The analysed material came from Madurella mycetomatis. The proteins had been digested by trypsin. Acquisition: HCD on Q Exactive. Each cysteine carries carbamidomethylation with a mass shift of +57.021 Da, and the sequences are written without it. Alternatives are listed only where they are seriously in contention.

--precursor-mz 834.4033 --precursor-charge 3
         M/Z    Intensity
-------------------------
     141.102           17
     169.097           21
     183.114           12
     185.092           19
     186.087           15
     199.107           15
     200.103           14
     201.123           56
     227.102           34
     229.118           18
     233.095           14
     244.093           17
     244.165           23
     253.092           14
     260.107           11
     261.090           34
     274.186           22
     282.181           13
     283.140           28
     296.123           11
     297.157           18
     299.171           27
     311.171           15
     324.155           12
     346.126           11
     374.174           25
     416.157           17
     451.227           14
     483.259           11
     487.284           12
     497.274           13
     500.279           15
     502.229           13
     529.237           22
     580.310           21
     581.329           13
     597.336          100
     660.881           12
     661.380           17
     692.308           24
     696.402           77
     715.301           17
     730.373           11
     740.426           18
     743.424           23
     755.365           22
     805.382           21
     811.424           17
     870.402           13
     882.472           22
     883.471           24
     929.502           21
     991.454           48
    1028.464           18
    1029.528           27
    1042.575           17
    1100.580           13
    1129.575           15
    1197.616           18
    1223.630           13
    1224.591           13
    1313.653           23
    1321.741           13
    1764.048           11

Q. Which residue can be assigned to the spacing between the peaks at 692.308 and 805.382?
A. The distance between the peaks is 113.074, which fits the residue mass of leucine or isoleucine (L/I), 113.084.

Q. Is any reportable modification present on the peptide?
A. None to report.

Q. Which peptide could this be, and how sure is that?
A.
1. LYHDYLADPESPAFADVPPEVR, confident, 99%

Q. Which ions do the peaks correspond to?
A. 274.186 = y2 +VR, 500.279 = y4 +PE, 597.336 = y5 +P, 299.171 = y5(2+), 696.402 = y6 +V, 811.424 = y7 +D, 882.472 = y8 +A, 1029.528 = y9 +F, 1100.580 = y10 +A, 1197.616 = y11 +P, 529.237 = b4, 692.308 = b5 +Y, 805.382 = b6 +L, 991.454 = b8 +AD, 483.259 = y4-NH3, 580.310 = y5-NH3, 324.155 = internal PPE, 416.157 = internal YHD, 502.229 = internal PAFAD, 883.471 = y8 M+1

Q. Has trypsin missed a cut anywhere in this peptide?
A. Count: 0.

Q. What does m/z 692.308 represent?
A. m/z 692.308 is identified as b5, representing the first 5 residues (LYHDY), charge 1+.

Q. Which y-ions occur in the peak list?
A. y2, y4, y5, y6, y7, y8, y9, y10 and y11.